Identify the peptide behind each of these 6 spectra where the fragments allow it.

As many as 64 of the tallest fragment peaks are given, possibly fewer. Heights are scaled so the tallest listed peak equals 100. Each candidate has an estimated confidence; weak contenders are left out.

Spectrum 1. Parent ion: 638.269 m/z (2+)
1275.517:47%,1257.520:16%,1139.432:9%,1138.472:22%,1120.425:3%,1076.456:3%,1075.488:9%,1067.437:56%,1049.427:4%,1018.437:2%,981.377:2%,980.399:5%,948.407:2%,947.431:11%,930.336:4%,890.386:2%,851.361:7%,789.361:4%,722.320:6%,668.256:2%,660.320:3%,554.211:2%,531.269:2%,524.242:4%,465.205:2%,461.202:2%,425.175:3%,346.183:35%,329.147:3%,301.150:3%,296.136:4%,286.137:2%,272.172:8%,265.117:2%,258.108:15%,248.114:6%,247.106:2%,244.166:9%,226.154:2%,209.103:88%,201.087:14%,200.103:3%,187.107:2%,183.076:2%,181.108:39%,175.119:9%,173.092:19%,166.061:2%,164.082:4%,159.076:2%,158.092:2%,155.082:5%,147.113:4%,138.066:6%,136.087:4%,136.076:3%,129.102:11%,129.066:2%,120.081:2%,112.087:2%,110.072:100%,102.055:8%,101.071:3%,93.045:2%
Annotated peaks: 110.072: imm. H, 209.103: b2, 1067.437: y9, 181.108: a2, 346.183: y3, 1138.472: y10, 175.119: y1, 102.055: imm. E, 851.361: y7, 722.320: y6, 980.399: y8, 296.136: b3, 1049.427: y9-H2O, 425.175: b4, 668.256: b6, 112.087: imm. R-NH3, 120.081: imm. F, 159.076: int AS, 461.202: y4, 158.092: y1-NH3, 554.211: b5
Top candidate: HASEENFDGNR
Posterior probability: 99%
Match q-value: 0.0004 | Stretches of unproven order: G9-N10

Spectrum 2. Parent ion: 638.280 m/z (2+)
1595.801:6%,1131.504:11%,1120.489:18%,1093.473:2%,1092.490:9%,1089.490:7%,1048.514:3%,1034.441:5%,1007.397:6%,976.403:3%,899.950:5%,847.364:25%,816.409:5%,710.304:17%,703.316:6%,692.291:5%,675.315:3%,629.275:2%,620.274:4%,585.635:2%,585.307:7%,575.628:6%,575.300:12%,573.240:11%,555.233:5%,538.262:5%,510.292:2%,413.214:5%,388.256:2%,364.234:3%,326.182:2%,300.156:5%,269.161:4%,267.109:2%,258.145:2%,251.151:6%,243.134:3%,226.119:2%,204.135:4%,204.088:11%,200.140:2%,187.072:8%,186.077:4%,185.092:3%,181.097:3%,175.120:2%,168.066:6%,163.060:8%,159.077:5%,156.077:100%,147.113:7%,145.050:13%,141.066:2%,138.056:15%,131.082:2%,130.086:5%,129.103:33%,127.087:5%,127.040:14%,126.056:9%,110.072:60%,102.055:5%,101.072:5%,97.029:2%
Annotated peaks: 156.077: y1, 110.072: imm. H, 847.364: y7, 1120.489: b10, 710.304: y6, 573.240: y5, 1092.490: a10, 187.072: b2, 1089.490: y9, 703.316: b6, 251.151: y2-H2O, 1007.397: b9, 300.156: b3, 555.233: y5-H2O, 413.214: y4, 102.055: imm. E, 692.291: y6-H2O, 159.077: a2, 269.161: y2, 243.134: int EI, 976.403: y8, 326.182: y3, 258.145: int SGL, 267.109: int EH, 629.275: prec-H2O++
Top candidate: GEIEHHC(+57.02)SGLH
Posterior probability: 99%
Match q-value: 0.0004 | Stretches of unproven order: G1-E2

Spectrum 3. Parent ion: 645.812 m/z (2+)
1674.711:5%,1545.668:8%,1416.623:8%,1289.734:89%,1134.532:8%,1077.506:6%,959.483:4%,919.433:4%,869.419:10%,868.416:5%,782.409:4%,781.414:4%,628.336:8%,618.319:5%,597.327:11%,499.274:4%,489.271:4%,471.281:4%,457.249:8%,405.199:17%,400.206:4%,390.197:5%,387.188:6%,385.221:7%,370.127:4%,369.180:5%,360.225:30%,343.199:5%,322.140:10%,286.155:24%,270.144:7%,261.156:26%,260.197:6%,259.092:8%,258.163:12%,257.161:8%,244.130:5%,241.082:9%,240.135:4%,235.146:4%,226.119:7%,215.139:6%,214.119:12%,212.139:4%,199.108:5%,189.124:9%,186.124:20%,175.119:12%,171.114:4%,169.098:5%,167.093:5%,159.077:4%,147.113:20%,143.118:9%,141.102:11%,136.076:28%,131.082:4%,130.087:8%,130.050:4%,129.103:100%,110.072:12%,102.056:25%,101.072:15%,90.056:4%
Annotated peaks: 129.103: a1, 102.056: imm. E, 186.124: a2, 147.113: y1, 214.119: b2, 1134.532: y11, 130.087: y1-NH3, 1077.506: y10, 390.197: y3, 618.319: y5, 919.433: y8, 489.271: y4
Top candidate: (+57.02)-VGGTSDVEVNEK
Posterior probability: 75%
Other contenders: another sequence or form - 25%

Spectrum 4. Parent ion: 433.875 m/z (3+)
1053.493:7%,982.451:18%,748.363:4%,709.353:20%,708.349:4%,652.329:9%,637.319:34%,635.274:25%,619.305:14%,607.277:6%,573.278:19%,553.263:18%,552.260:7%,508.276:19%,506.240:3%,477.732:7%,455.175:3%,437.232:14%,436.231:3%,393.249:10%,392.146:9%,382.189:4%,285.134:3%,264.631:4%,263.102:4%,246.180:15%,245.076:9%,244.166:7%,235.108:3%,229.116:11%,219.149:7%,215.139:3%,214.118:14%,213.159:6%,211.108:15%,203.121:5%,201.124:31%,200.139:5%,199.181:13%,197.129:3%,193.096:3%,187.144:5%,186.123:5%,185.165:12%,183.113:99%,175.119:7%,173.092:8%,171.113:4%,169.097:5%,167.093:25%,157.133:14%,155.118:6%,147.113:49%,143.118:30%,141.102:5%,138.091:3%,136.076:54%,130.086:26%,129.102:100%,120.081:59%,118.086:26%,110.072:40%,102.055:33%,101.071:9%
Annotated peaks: no assignments
Top candidate: no confident match

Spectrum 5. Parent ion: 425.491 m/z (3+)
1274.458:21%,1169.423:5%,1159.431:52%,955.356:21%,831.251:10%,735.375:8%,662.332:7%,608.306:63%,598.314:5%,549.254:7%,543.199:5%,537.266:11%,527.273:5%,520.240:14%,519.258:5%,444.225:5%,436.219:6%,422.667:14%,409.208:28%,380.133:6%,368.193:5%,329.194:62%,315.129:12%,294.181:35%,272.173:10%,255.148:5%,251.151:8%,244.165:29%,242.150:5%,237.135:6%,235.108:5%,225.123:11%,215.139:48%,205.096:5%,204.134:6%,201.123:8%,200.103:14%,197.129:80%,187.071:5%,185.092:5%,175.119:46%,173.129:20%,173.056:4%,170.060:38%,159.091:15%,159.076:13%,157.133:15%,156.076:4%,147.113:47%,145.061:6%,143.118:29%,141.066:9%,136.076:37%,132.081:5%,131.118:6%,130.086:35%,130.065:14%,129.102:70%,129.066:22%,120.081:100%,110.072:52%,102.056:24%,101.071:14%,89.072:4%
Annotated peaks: 329.194: y3, 1159.431: y11, 175.119: y1, 136.076: imm. Y, 102.056: imm. E, 1274.458: prec, 955.356: y9-H2O, 200.103: int AGA, 272.173: y2, 831.251: b8, 145.061: a2, 543.199: y10-NH3++, 255.148: y2-NH3, 444.225: y4, 173.056: b2
Top candidate: DGEEAGAYDGPR with a calcium ion in place of two protons (+37.947 Da) (unlocalised)
Posterior probability: 90%

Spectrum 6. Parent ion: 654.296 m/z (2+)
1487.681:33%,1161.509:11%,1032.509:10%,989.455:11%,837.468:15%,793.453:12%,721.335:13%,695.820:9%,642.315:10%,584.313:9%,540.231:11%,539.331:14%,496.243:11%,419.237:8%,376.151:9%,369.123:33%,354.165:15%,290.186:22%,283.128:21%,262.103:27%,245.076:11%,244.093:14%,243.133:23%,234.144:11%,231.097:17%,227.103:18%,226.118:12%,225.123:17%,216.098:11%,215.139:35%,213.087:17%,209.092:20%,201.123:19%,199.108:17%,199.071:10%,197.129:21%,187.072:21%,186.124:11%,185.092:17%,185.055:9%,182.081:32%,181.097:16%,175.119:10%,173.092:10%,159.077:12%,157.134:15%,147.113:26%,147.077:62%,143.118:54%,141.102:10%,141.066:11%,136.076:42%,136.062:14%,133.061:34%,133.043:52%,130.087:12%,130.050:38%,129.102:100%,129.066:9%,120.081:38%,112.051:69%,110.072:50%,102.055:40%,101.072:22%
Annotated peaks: 147.077: y1, 102.055: imm. E, 120.081: imm. F, 130.050: y1-NH3, 262.103: y2, 101.072: imm. Q, 244.093: y2-H2O, 1161.509: b10, 245.076: y2-NH3, 186.124: b1, 642.315: b5, 129.066: y1-H2O
Top candidate: (+57.02)-KQNDVFGEADQ
Posterior probability: 30%
Other contenders: KQND(+57.02)VFGEADQ - 5%; another sequence or form - 65%
These differ only in where the modification sits.

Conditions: The sample material stems from Mus musculus. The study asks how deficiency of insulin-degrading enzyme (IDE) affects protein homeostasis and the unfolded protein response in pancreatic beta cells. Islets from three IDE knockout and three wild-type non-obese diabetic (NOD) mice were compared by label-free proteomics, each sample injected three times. Proteins were proteolysed with trypsin. Instrument of acquisition: timsTOF. Fragment m/z values are singly charged equivalents where a charge could be assigned, and as recorded otherwise.